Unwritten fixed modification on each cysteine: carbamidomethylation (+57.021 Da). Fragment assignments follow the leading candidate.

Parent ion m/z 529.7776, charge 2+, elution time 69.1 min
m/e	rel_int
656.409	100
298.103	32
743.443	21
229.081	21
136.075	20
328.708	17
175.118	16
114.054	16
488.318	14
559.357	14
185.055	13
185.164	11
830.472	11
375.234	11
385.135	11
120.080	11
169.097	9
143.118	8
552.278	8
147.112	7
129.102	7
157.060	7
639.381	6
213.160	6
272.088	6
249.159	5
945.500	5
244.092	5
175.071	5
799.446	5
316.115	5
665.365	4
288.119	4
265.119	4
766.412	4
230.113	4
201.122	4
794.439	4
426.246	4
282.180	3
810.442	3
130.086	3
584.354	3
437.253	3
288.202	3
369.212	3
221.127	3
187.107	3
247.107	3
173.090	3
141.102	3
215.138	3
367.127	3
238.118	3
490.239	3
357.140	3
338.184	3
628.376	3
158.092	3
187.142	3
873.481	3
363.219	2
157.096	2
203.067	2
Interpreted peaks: 114.05 (b1), 141.10 (internal PA-28), 157.06 (internal SS-18), 158.09 (y1-17), 169.10 (internal PA), 175.07 (internal SS), 175.12 (y1), 185.06 (internal DS-18), 201.12 (internal LS), 203.07 (internal DS), 229.08 (b2), 282.18 (internal PAL), 288.12 (a3), 288.20 (y2), 298.10 (b3-18), 316.12 (b3), 328.71 (y6(2+)), 363.22 (y7-18(2+)), 369.21 (internal SPAL), 375.23 (y3), 385.14 (b4-18), 488.32 (y4), 559.36 (y5), 639.38 (y6-17), 656.41 (y6), 743.44 (y7), 830.47 (y8), 945.50 (y9)
Interpretation: [+42.0106]-ADSSPALSLR
Probability correct: 99%
Competing matches: -
Mods: acetylation on the N-terminus; Formula: C44H75N13O17; Theoretical neutral mass: 1057.5404 Da; Explained intensity: 67%; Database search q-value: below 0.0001; Source protein: LysM and putative peptidoglycan-binding domain-containing protein 2 (LYSMD2, Q8IV50); Protein positions: 2-11; Taxon: Homo sapiens; Order taken from the database: none

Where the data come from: Biological source: Homo sapiens. Sample conditions: strain: OSU-CLL; material: cells; treatment: alkyne-tagged analog 19; time: 2 h; extract: click-chemistry biotin azide streptavidin pull-down, tryptic digest. Digestion of the proteins employed trypsin. How were the spectra acquired? On Orbitrap Fusion Lumos, using HCD.